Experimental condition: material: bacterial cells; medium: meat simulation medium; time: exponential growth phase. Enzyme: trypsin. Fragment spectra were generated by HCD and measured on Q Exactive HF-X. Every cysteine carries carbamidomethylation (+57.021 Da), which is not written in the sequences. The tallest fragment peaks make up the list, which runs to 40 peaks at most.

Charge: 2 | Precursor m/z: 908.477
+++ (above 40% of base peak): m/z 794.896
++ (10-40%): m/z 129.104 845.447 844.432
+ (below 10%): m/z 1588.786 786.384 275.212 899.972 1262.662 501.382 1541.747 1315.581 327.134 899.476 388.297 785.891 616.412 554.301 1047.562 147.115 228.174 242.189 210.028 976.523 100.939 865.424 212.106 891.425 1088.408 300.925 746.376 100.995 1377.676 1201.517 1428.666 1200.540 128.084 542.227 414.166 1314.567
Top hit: KVPNDSQANMDDILKK - 99%
Modifications: none
Molecular formula: C76H130N22O27S
Share of listed intensity explained: 91%
Backbone bonds with an ion: 12 of 15
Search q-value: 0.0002
Order not fixed by the main ion series: S6-Q7, N9-D11
Matched peaks:
* 794.896 = y14(2+)
* 129.104 = y1-H2O
* 845.447 = y7-NH3
* 844.432 = y15(2+)
* 1588.786 = y14
* 786.384 = y14-NH3(2+)
* 275.212 = y2
* 899.972 = p-NH3(2+)
* 1262.662 = y11
* 501.382 = y4
* 1541.747 = b14
* 1315.581 = b12
* 327.134 = internal PND
* 899.476 = p-H2O(2+)
* 388.297 = y3
* 785.891 = y14-H2O(2+)
* 616.412 = y5
* 554.301 = b5
* 1047.562 = y9
* 147.115 = y1
* 228.174 = b2
* 242.189 = internal LK
* 976.523 = y8
* 212.106 = internal PN
* 746.376 = y13(2+)
* 1377.676 = y12
* 1428.666 = b13
* 1200.540 = b11
* 542.227 = internal PNDSQ
* 414.166 = internal PNDS